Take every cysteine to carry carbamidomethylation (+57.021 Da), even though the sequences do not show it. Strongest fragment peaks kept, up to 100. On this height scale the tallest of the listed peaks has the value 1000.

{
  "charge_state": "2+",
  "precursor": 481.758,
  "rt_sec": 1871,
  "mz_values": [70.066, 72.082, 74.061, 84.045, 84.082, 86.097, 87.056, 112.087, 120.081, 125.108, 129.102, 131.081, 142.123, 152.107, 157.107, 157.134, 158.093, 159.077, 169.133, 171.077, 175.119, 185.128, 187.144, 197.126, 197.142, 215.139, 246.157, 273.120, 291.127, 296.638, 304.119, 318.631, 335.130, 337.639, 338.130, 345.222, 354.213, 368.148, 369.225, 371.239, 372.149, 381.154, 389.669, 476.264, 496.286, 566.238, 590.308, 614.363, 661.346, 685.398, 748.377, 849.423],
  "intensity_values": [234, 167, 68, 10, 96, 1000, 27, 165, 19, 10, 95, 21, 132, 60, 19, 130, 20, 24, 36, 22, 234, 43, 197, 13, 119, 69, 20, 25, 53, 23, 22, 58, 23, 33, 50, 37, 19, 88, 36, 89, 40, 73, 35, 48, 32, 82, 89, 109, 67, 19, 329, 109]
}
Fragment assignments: 175.119 is y1 +R; 246.157 is y2 +A; 345.222 is y3 +V; 476.264 is y4 +M; 590.308 is y5 +N; 661.346 is y6 +A; 748.377 is y7 +S; 849.423 is y8 +T; 215.139 is b2 +LT; 157.107 is y1-H2O; 158.093 is y1-NH3; 197.126 is b2-H2O; 187.144 is a2; 131.081 is internal SA-CO; 159.077 is internal SA; 273.120 is internal SAN; 72.082 is imm(V); 74.061 is imm(T); 86.097 is imm(L/I); 87.056 is imm(N); 112.087 is imm(R-NH3)
Assignment: LTSANMVAR (prob. 99%)
Monoisotopic mass: 961.5015 Da | Cleavages seen: 8 of 8 | Observed mass: 961.501 Da | Residues whose order the peaks leave open: none

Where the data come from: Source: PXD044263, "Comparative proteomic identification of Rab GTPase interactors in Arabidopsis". Sample: Arabidopsis thaliana. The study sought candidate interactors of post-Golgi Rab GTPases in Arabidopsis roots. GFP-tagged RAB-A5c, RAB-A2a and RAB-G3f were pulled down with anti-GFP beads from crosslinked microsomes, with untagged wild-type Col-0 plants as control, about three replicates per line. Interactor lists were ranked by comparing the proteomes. The sample: strain: Col-0; material: roots; treatment: naphthyl acetic acid; dose: 5 µM; time: 3 days after treatment (17 days growth); medium: 0.3x Murashige and Skoog, 1% sucrose, liquid; extract: anti-GFP co-immunoprecipitation of crosslinked microsomes. Enzymatic digestion was performed using trypsin. What were the spectra measured on? Q Exactive.